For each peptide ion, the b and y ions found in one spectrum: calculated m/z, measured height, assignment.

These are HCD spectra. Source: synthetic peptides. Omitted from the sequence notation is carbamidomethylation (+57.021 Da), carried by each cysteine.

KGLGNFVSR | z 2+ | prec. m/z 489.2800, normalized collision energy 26
	175.119   14 [y1]
	186.124   12 [b2]
	262.151   8 [y2]
	299.208   12 [b3]
	356.229   3 [b4]
	361.219   8 [y3]
	396.722   3 [y7++]
	470.272   2 [b5]
	508.288   11 [y4]
	617.341   3 [b6]
	622.331   8 [y5]
	679.352   33 [y6]
	716.409   4 [b7]
	792.436   22 [y7]
	803.441   4 [b8]
	849.458   100 [y8]

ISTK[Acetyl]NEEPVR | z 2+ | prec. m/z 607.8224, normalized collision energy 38
	175.119   50 [y1]
	201.123   18 [b2]
	274.187   5 [y2]
	315.166   2 [y5++]
	371.240   90 [y3]
	457.241   12 [y7++]
	500.283   39 [y4]
	551.280   3 [y9++]
	586.320   3 [b5]
	629.325   38 [y5]
	743.368   100 [y6]
	913.474   34 [y7]
	1014.521   36 [y8]
	1101.553   39 [y9]

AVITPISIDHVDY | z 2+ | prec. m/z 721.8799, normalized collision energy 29
	171.113   50 [b2]
	182.081   4 [y1]
	284.197   41 [b3]
	297.108   6 [y2]
	385.245   43 [b4]
	481.235   1 [y8++]
	482.297   2 [b5]
	529.761   62 [y9++]
	533.235   14 [y4]
	580.285   19 [y10++]
	648.262   12 [y5]
	761.346   5 [y6]
	848.378   25 [y7]
	961.463   7 [y8]
	1058.515   100 [y9]
	1159.563   34 [y10]
	1272.647   15 [y11]

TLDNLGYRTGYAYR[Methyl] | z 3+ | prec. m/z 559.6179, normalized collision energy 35
	189.135   12 [y1]
	215.139   10 [b2]
	330.166   3 [b3]
	423.235   2 [y3]
	450.738   2 [y7++]
	532.270   4 [y8++]
	560.780   32 [y9++]
	586.298   2 [y4]
	617.322   14 [y10++]
	643.320   6 [y5]
	674.344   48 [y11++]
	731.857   100 [y12++]
	744.367   9 [y6]
	788.399   11 [y13++]

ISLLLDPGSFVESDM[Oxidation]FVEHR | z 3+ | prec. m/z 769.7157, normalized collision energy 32
	175.119   28 [y1]
	201.123   37 [b2]
	312.178   22 [y2]
	314.207   42 [b3]
	427.292   14 [b4]
	441.220   22 [y3]
	540.289   8 [y4]
	632.785   3 [y10++]
	687.357   10 [y5]
	778.346   4 [y13++]
	826.872   100 [y14++]
	834.393   10 [y6]
	884.386   17 [y15++]
	940.928   12 [y16++]
	949.420   10 [y7]
	1036.452   22 [y8]
	1165.494   30 [y9]
	1264.563   10 [y10]
	1411.631   9 [y11]
	1652.737   3 [y14]

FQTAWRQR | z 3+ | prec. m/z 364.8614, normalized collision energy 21
	276.134   7 [b2]
	323.183   1 [y4++]
	358.701   5 [y5++]
	409.225   100 [y6++]
	473.254   57 [y7++]

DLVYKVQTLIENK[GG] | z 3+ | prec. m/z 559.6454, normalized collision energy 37
	229.118   100 [b2]
	261.156   85 [y1]
	328.187   15 [b3]
	375.199   57 [y2]
	504.241   14 [y3]
	617.325   21 [y4]
	718.413   10 [b6]
	730.409   4 [y5]
	831.457   6 [y6]
	846.472   11 [b7]
	947.520   5 [b8]
	959.516   3 [y7]
	1186.679   3 [y9]

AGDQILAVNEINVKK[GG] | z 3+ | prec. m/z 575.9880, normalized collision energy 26
	129.066   8 [b2]
	244.093   45 [b3]
	261.156   14 [y1]
	358.227   7 [y5++]
	372.151   28 [b4]
	389.251   25 [y2]
	479.769   17 [y7++]
	485.235   40 [b5]
	488.319   21 [y3]
	529.304   19 [y8++]
	564.822   21 [y9++]
	598.320   32 [b6]
	602.362   100 [y4]
	621.364   36 [y10++]
	669.357   47 [b7]
	677.906   12 [y11++]
	715.446   51 [y5]
	733.404   10 [b14++]
	768.425   25 [b8]
	799.449   7 [y13++]
	827.960   5 [y14++]
	844.489   24 [y6]
	882.468   5 [b9]
	958.532   41 [y7]
	1011.511   30 [b10]
	1057.600   7 [y8]
	1128.637   6 [y9]

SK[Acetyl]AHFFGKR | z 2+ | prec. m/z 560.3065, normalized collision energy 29
	175.119   45 [y1]
	258.145   48 [b2]
	303.214   4 [y2]
	329.182   36 [b3]
	360.235   18 [y3]
	396.219   41 [y6++]
	431.738   55 [y7++]
	466.241   30 [b4]
	507.304   45 [y4]
	516.791   26 [y8++]
	613.309   16 [b5]
	654.372   57 [y5]
	760.378   18 [b6]
	791.431   75 [y6]
	862.468   100 [y7]
	945.494   19 [b8]

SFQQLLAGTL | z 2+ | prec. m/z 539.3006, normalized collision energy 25
	132.102   92 [y1]
	233.150   58 [y2]
	235.108   59 [b2]
	290.171   46 [y3]
	361.208   66 [y4]
	363.166   32 [b3]
	474.292   100 [y5]
	491.225   39 [b4]
	587.376   22 [y6]
	604.309   93 [b5]
	715.435   8 [y7]
	717.393   80 [b6]
	788.430   41 [b7]
	843.493   3 [y8]
	845.452   29 [b8]
	946.499   29 [b9]

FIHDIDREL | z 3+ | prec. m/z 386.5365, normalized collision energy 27
	132.102   5 [y1]
	199.613   2 [b3++]
	257.126   12 [b4++]
	398.219   8 [b3]
	417.246   16 [y3]
	449.225   100 [y7++]
	505.767   71 [y8++]
	513.246   21 [b4]
	513.754   6 [b8++]
	532.273   55 [y4]
	645.357   19 [y5]
	760.384   57 [y6]
	897.442   4 [y7]

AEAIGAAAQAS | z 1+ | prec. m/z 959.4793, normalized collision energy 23
	272.124   4 [b3]
	305.146   5 [y3]
	376.183   4 [y4]
	385.208   6 [b4]
	442.230   3 [b5]
	447.220   10 [y5]
	513.267   22 [b6]
	518.257   6 [y6]
	575.278   26 [y7]
	584.304   65 [b7]
	655.341   68 [b8]
	688.362   11 [y8]
	759.400   10 [y9]
	783.400   73 [b9]
	854.437   100 [b10]